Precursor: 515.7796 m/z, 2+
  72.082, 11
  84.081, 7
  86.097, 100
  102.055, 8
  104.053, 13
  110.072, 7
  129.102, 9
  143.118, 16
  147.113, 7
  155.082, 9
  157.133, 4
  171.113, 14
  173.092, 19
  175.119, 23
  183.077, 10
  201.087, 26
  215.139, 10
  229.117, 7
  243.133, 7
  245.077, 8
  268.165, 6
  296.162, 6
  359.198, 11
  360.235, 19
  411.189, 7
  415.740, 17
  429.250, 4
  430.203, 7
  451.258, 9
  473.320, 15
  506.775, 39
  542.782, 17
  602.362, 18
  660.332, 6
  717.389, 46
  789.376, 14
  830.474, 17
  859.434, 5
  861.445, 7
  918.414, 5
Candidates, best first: {"EAIDELGKR": "99%"}
Mods: none | Theoretical neutral mass: 1029.5455 Da | Explained intensity: 78% | Bond coverage: 7 of 8 | Precursor neutral mass: 1029.545 Da
Assigned peaks: 175.119 [y1+]; 360.235 [y3+]; 473.320 [y4+]; 602.362 [y5+]; 717.389 [y6+]; 359.198 [y6++]; 830.474 [y7+]; 415.740 [y7++]; 451.258 [y8++]; 201.087 [b2+]; 183.077 [b2-H2O+]; 296.162 [b3-H2O+]; 411.189 [b4-H2O+]; 102.055 [a1+]; 173.092 [a2+]; 506.775 [prec-H2O++]; 143.118 [int LG-CO]; 171.113 [int LG]; 215.139 [int EL-CO]; 229.117 [int ID]; 243.133 [int EL]; 245.077 [int DE]; 84.081 [immonium K-NH3]; 86.097 [immonium L/I]

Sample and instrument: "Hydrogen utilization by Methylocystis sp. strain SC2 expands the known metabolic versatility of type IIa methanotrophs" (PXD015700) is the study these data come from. Organism of origin: Methylocystis hydrogenophila. Sample details: strain: SC2; material: cells. Enzyme used for proteolysis: trypsin. MS used: Q Exactive.